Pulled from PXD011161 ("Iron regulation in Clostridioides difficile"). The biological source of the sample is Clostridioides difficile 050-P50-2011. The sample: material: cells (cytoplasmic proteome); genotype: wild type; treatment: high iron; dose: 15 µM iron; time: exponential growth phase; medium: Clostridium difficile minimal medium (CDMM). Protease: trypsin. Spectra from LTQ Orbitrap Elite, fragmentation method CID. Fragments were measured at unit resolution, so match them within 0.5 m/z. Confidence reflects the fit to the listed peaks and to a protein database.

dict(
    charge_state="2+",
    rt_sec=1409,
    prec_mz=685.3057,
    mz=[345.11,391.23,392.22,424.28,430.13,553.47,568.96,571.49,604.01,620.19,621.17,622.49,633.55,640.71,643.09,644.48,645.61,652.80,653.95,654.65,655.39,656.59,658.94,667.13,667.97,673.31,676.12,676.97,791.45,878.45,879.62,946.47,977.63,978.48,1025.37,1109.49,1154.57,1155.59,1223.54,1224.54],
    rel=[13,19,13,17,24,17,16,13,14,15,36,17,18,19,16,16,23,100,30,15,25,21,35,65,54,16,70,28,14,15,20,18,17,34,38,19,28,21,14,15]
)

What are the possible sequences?
SQEFSHTEYNK
Match confidence: 99%

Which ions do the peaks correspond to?
b3 (345.11); y3 (424.28); y9-H2O++ (568.96); p-H2O++ (676.12); y6 (791.45); y7 (878.45); b8 (946.47); y8 (1025.37); b9 (1109.49); y9 (1154.57); y9 isotope (1155.59); b10 (1223.54)

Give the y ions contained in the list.
y3, y6, y7, y8 and y9.

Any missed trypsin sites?
No missed cleavages.

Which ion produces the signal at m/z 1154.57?
m/z 1154.57 = y9; the last 9 residues (EFSHTEYNK), charge 1+.

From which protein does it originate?
ABC transporter ATP-binding protein (KRQ00_002438, A0A9Q9QQ79), residues 96 to 106; it is shared, with other genes numbering 5.